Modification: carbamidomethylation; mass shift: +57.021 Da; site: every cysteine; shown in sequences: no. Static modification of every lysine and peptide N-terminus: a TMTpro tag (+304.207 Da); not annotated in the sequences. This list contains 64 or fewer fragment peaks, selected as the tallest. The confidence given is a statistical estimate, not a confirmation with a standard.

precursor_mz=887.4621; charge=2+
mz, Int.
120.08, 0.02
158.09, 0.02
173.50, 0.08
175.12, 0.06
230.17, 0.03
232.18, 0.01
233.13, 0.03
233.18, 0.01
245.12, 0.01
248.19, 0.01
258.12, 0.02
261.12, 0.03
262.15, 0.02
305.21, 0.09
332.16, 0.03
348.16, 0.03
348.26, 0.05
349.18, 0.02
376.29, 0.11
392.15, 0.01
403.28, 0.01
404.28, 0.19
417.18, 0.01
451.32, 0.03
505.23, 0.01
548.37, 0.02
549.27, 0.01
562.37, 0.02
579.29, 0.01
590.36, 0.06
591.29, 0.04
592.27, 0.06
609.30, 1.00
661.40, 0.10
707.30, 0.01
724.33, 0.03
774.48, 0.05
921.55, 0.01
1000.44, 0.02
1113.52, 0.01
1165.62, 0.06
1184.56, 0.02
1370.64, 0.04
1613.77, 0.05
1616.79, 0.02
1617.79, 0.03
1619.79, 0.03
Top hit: VWALFEDPYSSR, 99%
Modifications: only the fixed ones | Formula: C77[13C]7H121N17[15N]2O23 | Calculated monoisotopic mass: 1772.9058 Da | Precursor error: +2.2 ppm | Explained intensity: 84% | Taxon: Rattus norvegicus | Precursor neutral mass: 1772.910 Da
Peak assignments: 120.08 imm(F) | 158.09 y1-17 | 175.12 y1 | 233.13 int. PY-28 | 245.12 y2-17 | 258.12 int. WA | 261.12 int. PY | 262.15 y2 | 305.21 cleaved tag | 332.16 y3-17 | 348.16 int. PYS | 349.18 y3 | 376.29 a1 | 392.15 int. FED | 404.28 b1 | 505.23 int. LFED | 562.37 a2 | 590.36 b2 | 591.29 y5-18 | 592.27 y5-17 | 609.30 y5 | 661.40 b3 | 707.30 y6-17 | 724.33 y6 | 774.48 b4 | 921.55 b5 | 1000.44 y8 | 1113.52 y9 | 1165.62 b7 | 1184.56 y10 | 1370.64 y11

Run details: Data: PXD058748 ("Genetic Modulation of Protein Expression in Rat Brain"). Sample source (organism): Rattus norvegicus. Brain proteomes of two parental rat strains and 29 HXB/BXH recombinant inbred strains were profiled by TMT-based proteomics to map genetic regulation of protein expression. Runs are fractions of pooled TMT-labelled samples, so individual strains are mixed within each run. Sample conditions: material: whole brain. Peptides were produced with trypsin as the protease. Instrument: Orbitrap Fusion, HCD.